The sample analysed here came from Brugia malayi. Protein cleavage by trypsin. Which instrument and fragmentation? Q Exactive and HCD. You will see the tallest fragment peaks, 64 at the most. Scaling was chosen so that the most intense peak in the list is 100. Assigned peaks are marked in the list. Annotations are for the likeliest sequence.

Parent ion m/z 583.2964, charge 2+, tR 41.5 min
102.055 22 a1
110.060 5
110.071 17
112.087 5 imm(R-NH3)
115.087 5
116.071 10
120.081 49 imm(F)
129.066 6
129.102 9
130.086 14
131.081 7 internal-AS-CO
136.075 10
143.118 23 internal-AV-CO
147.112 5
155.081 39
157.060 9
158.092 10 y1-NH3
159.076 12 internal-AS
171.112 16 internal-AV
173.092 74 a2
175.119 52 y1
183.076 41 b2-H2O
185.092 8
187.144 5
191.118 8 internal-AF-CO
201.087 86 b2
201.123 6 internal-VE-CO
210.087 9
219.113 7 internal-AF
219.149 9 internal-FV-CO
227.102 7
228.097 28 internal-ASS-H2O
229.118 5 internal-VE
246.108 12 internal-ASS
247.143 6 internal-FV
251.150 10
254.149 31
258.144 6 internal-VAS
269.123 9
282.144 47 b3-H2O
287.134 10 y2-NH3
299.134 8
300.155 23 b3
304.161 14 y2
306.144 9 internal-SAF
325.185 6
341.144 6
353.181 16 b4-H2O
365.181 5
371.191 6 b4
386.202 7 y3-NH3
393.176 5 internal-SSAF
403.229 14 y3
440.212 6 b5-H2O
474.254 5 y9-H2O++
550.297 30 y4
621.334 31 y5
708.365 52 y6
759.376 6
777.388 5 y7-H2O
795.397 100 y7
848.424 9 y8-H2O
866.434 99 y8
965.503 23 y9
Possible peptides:
1) EAVASSAFVER (0.99)
Elemental formula: C50H80N14O18 | Error: +0.6 ppm | Explained intensity: 81% | Bonds covered: 9 of 10 | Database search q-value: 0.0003 | Protein: Heat shock protein 90 (bma-hsp-90, A0A0H5S7Y7) | Protein positions: 482-492